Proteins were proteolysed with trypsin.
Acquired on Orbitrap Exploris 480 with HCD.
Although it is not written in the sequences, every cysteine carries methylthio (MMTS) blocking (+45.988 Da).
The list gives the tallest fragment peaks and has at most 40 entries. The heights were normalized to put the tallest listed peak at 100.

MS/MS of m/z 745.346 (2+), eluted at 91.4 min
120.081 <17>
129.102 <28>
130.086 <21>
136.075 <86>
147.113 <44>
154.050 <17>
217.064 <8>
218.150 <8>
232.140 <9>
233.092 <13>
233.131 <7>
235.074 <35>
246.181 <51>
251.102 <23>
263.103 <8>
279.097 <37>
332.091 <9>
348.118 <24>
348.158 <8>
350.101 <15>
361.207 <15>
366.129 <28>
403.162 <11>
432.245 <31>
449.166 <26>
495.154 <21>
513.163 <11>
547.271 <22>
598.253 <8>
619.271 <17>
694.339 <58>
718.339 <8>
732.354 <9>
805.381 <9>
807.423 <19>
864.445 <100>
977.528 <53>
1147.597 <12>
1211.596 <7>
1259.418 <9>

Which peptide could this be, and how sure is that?
YDSM[Oxidation]LGIFDADVK (confidence 0.99)

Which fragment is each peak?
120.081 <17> imm(F)
129.102 <28> y1-H2O
130.086 <21> y1-NH3
136.075 <86> imm(Y)
147.113 <44> y1
154.050 <17> n/a
217.064 <8> int SM[Oxidation]-H2O
218.150 <8> n/a
232.140 <9> n/a
233.092 <13> n/a
233.131 <7> n/a
235.074 <35> int SM[Oxidation]
246.181 <51> y2
251.102 <23> a2
263.103 <8> int FD
279.097 <37> b2
332.091 <9> int DSM[Oxidation]-H2O
348.118 <24> b3-H2O
348.158 <8> int SM[Oxidation]L
350.101 <15> int DSM[Oxidation]
361.207 <15> y3
366.129 <28> b3
403.162 <11> n/a
432.245 <31> y4
449.166 <26> b4-CH4SO
495.154 <21> b4-H2O
513.163 <11> b4
547.271 <22> y5
598.253 <8> n/a
619.271 <17> b6-CH4SO
694.339 <58> y6
718.339 <8> n/a
732.354 <9> b7-CH4SO
805.381 <9> n/a
807.423 <19> y7
864.445 <100> y8
977.528 <53> y9
1147.597 <12> y11-CH4SO
1211.596 <7> y11
1259.418 <9> n/a